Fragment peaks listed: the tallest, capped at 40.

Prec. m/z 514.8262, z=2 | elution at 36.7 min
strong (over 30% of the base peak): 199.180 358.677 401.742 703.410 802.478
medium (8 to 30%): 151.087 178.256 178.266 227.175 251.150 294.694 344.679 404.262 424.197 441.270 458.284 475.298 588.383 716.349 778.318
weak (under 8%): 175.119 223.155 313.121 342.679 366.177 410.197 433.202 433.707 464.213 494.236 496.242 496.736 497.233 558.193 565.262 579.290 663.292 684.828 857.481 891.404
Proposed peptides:
* IIVDIATKR (very strong)
Formula: C46H85N13O13 | Calculated monoisotopic mass: 1027.6390 Da | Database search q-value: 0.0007 | Protein: Kinetochore-associated protein NSL1 homolog (NSL1, Q96IY1) | Location: 118-126 | Organism: Homo sapiens
Assigned peaks: {"y1": 175.119, "a2": 199.180, "b2": 227.175, "y5^2+": 294.694, "y7^2+": 401.742, "y3": 404.262, "b4": 441.270, "y8^2+": 458.284, "y4": 475.298, "y5": 588.383, "y6": 703.410, "y7": 802.478}

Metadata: The sample originates from Homo sapiens. Conditions of this sample: material: brain tumor tissue; clinical group: medulloblastoma; extract: HLA class I immunoprecipitation (W6/32). Sample preparation did not include digestion with a protease. Acquired on Orbitrap Fusion Lumos with CID.